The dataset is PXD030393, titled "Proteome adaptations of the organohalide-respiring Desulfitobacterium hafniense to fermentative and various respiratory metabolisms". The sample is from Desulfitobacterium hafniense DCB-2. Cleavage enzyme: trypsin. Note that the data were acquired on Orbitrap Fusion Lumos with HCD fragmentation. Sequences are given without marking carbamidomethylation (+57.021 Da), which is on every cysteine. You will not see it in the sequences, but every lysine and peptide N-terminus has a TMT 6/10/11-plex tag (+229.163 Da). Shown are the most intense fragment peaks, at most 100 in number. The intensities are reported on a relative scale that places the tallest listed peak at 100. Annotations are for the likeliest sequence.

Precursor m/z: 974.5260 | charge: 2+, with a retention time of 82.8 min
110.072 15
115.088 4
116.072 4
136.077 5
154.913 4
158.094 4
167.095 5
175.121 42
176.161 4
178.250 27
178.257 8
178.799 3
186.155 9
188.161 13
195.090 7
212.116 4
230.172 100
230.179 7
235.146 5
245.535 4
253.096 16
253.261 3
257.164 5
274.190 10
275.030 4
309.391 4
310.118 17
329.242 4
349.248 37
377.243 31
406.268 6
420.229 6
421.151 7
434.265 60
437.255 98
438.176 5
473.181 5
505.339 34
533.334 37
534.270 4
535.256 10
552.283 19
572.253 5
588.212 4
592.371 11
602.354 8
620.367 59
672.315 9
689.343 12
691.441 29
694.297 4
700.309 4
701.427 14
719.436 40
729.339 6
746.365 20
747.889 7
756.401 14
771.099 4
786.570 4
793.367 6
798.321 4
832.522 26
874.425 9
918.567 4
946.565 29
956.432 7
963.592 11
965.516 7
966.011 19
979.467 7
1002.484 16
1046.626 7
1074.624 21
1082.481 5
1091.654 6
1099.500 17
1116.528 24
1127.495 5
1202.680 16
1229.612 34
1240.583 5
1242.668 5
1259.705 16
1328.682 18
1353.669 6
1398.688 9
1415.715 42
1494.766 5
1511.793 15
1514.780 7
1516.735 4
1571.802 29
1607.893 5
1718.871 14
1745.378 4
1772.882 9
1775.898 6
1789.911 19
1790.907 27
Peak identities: 110.07 [immonium H], 136.08 [immonium Y], 158.09 [y1-NH3], 167.10 [int. GH-CO], 175.12 [y1], 195.09 [int. GH], 230.17 [whole tag], 253.10 [int. HD], 257.16 [y2-NH3], 274.19 [y2], 310.12 [int. GHD], 349.25 [a1], 377.24 [b1], 406.27 [a2], 420.23 [y3-NH3], 434.27 [b2], 437.26 [y3], 438.18 [int. QGHD], 473.18 [int. GHDY], 505.34 [a3], 533.33 [b3], 534.27 [y4-H2O], 535.26 [y4-NH3], 552.28 [y4], 592.37 [a4], 602.35 [b4-H2O], 620.37 [b4], 672.32 [y5-NH3], 689.34 [y5], 691.44 [a5], 701.43 [b5-H2O], 719.44 [b5], 729.34 [y6-NH3], 746.37 [y6], 747.89 [b12-NH3 2+], 756.40 [b12 2+], 832.52 [b6], 874.43 [y7], 918.57 [a7], 946.57 [b7], 965.52 [p-H2O 2+], 966.01 [p-NH3 2+], 1002.48 [y8], 1046.63 [a8], 1074.62 [b8], 1099.50 [y9-NH3], 1116.53 [y9], 1202.68 [b9], 1229.61 [y10], 1259.71 [b10], 1328.68 [y11], 1398.69 [y12-NH3], 1415.72 [y12], 1494.77 [b12-NH3], 1511.79 [b12], 1514.78 [y13], 1571.80 [y14]
Top candidate: FGVSVLNQQGHDYVR
ID confidence: 99%
Calculated monoisotopic mass: 1947.0165 Da; Mass error: +10.7 ppm; Share of listed intensity explained: 80%; Bond coverage: 14 of 14; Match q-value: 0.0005; Source protein: Flavin reductase domain protein FMN-binding (Dhaf_2394, B8FTI9); Location: 125-139; Protein's organism: Desulfitobacterium hafniense; Neutral mass: 1947.037 Da